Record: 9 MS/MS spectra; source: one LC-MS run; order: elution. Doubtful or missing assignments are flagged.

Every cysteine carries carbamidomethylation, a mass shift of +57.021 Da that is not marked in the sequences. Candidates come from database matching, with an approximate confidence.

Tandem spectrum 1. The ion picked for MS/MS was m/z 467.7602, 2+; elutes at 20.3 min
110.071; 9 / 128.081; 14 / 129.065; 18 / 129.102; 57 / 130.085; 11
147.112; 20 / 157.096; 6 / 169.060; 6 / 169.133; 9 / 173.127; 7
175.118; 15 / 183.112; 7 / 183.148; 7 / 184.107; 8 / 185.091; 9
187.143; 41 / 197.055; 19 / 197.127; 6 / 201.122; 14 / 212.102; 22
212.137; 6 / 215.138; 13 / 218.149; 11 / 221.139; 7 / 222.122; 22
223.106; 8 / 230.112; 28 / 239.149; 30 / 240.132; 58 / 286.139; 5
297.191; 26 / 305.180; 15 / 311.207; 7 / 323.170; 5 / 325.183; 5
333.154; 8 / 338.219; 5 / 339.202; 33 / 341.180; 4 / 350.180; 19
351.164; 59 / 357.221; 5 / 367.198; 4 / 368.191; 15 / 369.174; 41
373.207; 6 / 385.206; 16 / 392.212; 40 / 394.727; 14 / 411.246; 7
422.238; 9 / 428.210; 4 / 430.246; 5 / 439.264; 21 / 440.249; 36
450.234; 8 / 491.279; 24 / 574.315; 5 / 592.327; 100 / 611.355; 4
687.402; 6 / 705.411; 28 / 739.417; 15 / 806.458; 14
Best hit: unknown
Neutral mass: 933.506 Da

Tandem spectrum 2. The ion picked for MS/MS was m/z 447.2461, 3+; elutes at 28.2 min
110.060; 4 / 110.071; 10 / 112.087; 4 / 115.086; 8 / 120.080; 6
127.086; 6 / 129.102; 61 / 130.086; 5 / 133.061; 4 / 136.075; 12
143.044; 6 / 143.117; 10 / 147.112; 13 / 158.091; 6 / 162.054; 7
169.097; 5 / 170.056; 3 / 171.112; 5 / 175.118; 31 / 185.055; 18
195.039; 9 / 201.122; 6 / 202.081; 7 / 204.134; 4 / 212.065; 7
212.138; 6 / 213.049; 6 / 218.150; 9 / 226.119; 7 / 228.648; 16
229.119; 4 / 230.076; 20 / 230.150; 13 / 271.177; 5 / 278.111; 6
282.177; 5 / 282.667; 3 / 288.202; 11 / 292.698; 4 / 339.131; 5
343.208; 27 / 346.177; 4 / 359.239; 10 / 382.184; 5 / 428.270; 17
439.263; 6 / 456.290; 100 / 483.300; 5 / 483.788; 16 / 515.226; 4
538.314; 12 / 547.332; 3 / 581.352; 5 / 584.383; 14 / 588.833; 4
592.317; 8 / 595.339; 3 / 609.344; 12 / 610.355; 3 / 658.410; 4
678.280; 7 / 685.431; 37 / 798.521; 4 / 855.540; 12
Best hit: unidentified
Neutral mass: 1338.716 Da

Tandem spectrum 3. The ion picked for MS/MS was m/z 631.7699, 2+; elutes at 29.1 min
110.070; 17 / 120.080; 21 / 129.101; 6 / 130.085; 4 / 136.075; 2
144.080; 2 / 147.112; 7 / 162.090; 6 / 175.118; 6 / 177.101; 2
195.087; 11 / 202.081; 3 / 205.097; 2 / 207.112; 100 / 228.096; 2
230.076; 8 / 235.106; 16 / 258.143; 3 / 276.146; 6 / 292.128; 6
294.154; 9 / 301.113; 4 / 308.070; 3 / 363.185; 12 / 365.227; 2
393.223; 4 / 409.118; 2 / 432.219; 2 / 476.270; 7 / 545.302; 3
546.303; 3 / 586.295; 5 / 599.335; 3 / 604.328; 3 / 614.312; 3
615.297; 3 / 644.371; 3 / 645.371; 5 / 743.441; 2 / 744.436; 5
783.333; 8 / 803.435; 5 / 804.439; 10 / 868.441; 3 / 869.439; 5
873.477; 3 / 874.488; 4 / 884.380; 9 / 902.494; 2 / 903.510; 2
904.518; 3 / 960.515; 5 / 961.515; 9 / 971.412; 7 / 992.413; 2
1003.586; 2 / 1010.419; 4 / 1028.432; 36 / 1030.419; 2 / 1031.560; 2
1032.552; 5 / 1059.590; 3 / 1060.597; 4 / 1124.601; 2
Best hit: unknown
Neutral mass: 1261.525 Da
Seems to contain ions of: NDASEVVLAGER [z=2] - y1 175.12, b2 230.08, b3 301.11, y4 432.22, y5 545.30, y6 644.37, y7 743.44

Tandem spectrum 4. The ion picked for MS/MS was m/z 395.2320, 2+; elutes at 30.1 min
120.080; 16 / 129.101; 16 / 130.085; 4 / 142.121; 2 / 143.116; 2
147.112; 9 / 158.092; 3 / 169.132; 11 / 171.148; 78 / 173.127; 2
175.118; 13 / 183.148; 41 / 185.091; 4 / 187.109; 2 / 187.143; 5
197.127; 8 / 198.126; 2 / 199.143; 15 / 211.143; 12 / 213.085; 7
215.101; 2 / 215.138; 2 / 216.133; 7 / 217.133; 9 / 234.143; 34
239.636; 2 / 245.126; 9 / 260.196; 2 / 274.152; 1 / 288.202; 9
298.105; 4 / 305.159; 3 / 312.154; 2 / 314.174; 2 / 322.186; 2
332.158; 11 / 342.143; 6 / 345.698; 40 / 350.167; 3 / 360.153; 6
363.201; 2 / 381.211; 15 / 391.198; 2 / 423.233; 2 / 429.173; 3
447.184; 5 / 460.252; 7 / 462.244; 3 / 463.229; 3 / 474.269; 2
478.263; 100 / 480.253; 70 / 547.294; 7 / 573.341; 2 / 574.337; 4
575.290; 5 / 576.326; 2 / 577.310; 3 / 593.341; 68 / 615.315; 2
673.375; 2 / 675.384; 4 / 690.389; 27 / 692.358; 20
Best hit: VPLGTFR 95%
Error: -6.4 ppm
Intensity explained: 35%
Bonds covered: 6 of 6
Neutral mass: 788.449 Da
Fragment matches:
120.080; 16 immonium F / 129.101; 16 none / 130.085; 4 none / 142.121; 2 none / 143.116; 2 none
147.112; 9 none / 158.092; 3 y1-NH3 / 169.132; 11 a2 / 171.148; 78 none / 173.127; 2 none
175.118; 13 y1 / 183.148; 41 none / 185.091; 4 none / 187.109; 2 none / 187.143; 5 none
197.127; 8 b2 / 198.126; 2 none / 199.143; 15 none / 211.143; 12 none / 213.085; 7 none
215.101; 2 none / 215.138; 2 none / 216.133; 7 none / 217.133; 9 none / 234.143; 34 none
239.636; 2 none / 245.126; 9 none / 260.196; 2 none / 274.152; 1 none / 288.202; 9 none
298.105; 4 none / 305.159; 3 y2-NH3 / 312.154; 2 none / 314.174; 2 none / 322.186; 2 y2
332.158; 11 none / 342.143; 6 none / 345.698; 40 y6^2 / 350.167; 3 none / 360.153; 6 none
363.201; 2 none / 381.211; 15 none / 391.198; 2 none / 423.233; 2 y3 / 429.173; 3 none
447.184; 5 none / 460.252; 7 none / 462.244; 3 y4-H2O / 463.229; 3 y4-NH3 / 474.269; 2 none
478.263; 100 none / 480.253; 70 y4 / 547.294; 7 none / 573.341; 2 none / 574.337; 4 none
575.290; 5 none / 576.326; 2 none / 577.310; 3 none / 593.341; 68 y5 / 615.315; 2 none
673.375; 2 none / 675.384; 4 none / 690.389; 27 y6 / 692.358; 20 none

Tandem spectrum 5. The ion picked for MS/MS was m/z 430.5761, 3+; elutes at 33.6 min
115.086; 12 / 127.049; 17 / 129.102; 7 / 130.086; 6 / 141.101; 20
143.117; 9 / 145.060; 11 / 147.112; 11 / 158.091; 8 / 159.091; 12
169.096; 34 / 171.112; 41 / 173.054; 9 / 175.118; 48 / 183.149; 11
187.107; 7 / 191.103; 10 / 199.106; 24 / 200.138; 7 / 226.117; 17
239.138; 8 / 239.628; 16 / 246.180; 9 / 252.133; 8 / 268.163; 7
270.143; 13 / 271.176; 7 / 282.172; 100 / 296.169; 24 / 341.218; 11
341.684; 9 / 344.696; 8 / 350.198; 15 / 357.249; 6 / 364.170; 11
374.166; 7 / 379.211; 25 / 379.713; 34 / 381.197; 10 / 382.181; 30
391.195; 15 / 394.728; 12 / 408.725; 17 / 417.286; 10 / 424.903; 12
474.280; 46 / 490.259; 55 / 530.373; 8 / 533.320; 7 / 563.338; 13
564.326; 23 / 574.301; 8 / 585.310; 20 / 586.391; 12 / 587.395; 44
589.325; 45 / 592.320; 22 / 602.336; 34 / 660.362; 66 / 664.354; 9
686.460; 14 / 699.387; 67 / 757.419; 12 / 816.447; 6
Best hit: no confident match
Neutral mass: 1288.706 Da

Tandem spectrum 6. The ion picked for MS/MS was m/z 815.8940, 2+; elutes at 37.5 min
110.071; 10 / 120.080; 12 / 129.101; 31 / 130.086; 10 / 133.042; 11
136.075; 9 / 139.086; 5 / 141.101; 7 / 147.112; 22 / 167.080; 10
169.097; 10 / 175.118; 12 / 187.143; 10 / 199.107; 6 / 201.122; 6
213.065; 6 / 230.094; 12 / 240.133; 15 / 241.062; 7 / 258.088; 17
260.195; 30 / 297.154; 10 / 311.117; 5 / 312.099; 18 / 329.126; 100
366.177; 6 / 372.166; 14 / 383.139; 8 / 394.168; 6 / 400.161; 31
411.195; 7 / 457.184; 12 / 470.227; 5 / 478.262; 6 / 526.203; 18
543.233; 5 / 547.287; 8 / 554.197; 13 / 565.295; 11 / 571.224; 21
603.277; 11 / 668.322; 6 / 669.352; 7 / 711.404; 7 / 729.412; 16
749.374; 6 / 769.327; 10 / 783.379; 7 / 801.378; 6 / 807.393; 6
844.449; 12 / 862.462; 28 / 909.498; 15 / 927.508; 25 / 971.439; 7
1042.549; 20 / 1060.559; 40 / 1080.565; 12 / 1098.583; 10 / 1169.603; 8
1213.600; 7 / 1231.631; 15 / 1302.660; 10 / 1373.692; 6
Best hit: no reliable match
Neutral mass: 1629.773 Da

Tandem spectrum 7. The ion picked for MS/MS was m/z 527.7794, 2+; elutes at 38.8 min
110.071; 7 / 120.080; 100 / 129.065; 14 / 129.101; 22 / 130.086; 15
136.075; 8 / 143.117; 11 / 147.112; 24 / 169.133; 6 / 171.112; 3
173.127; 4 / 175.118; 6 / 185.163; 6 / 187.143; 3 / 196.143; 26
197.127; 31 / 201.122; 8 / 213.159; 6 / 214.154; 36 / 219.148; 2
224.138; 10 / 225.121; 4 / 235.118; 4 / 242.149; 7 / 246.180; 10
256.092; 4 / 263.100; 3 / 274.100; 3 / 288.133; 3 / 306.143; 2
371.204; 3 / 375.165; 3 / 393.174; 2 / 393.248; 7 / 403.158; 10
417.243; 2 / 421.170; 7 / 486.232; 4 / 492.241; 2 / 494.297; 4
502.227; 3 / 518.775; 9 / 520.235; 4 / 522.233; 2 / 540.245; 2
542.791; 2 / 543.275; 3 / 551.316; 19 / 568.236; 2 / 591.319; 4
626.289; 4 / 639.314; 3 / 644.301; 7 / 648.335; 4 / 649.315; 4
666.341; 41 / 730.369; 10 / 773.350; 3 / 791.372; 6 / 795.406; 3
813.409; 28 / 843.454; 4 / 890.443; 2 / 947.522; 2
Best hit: QASLDFFVK 35%
Neutral mass: 1053.544 Da
Fragment matches:
110.071; 7 none / 120.080; 100 immonium F / 129.065; 14 none / 129.101; 22 y1-H2O / 130.086; 15 y1-NH3
136.075; 8 none / 143.117; 11 none / 147.112; 24 y1 / 169.133; 6 none / 171.112; 3 none
173.127; 4 none / 175.118; 6 none / 185.163; 6 none / 187.143; 3 none / 196.143; 26 none
197.127; 31 none / 201.122; 8 none / 213.159; 6 none / 214.154; 36 none / 219.148; 2 none
224.138; 10 none / 225.121; 4 none / 235.118; 4 none / 242.149; 7 none / 246.180; 10 y2
256.092; 4 none / 263.100; 3 none / 274.100; 3 none / 288.133; 3 none / 306.143; 2 none
371.204; 3 none / 375.165; 3 none / 393.174; 2 none / 393.248; 7 y3 / 403.158; 10 none
417.243; 2 none / 421.170; 7 none / 486.232; 4 none / 492.241; 2 none / 494.297; 4 none
502.227; 3 none / 518.775; 9 precursor-H2O^2 / 520.235; 4 none / 522.233; 2 none / 540.245; 2 none
542.791; 2 none / 543.275; 3 none / 551.316; 19 none / 568.236; 2 none / 591.319; 4 none
626.289; 4 none / 639.314; 3 none / 644.301; 7 b6-H2O / 648.335; 4 none / 649.315; 4 none
666.341; 41 none / 730.369; 10 none / 773.350; 3 none / 791.372; 6 b7-H2O / 795.406; 3 none
813.409; 28 none / 843.454; 4 none / 890.443; 2 b8-H2O / 947.522; 2 none

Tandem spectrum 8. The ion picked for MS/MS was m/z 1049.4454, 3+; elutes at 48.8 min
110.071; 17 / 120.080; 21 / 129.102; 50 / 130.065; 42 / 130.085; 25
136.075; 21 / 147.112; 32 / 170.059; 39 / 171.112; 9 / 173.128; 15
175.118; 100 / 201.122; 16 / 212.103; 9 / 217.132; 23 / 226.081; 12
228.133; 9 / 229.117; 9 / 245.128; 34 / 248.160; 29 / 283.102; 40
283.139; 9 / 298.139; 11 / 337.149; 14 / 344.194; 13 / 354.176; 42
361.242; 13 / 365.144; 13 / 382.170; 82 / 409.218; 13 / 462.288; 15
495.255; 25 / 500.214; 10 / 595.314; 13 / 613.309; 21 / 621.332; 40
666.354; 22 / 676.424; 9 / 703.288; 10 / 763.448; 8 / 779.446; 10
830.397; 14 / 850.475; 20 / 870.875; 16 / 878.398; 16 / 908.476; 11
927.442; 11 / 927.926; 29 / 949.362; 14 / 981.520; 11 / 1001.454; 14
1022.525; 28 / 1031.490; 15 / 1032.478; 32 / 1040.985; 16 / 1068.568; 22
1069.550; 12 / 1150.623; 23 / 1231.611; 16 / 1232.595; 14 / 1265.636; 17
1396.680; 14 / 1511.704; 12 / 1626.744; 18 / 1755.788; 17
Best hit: unassigned
Neutral mass: 3145.314 Da

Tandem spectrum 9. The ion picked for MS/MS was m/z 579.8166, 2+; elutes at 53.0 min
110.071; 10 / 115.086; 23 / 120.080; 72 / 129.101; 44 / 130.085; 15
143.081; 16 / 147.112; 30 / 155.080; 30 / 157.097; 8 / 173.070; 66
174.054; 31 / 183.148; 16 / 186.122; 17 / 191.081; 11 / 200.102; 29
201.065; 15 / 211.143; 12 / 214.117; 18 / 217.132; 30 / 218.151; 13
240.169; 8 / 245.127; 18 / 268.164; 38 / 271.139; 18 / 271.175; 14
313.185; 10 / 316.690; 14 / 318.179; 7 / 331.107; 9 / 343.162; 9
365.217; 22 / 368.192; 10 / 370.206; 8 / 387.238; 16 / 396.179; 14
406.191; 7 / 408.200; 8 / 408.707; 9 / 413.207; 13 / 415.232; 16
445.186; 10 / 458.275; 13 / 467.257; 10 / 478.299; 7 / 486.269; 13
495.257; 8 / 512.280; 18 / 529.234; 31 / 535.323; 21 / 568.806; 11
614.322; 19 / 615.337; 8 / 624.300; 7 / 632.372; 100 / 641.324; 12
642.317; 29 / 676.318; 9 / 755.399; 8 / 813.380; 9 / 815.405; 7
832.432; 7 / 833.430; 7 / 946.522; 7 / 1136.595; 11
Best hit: unassigned
Neutral mass: 1157.619 Da

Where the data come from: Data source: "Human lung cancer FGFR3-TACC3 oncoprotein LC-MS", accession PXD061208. Sampled organism(s): Homo sapiens. RIPA lysis, anti-FLAG M2 bead immunoprecipitation, FASP trypsin digestion; nanoLC (C18, 60 min gradient) on Orbitrap Exploris 480 with FAIMS (-40/-60 V), DDA HCD, label-free. The proteins were cleaved with trypsin. Spectra from Orbitrap Exploris 480, fragmentation method HCD.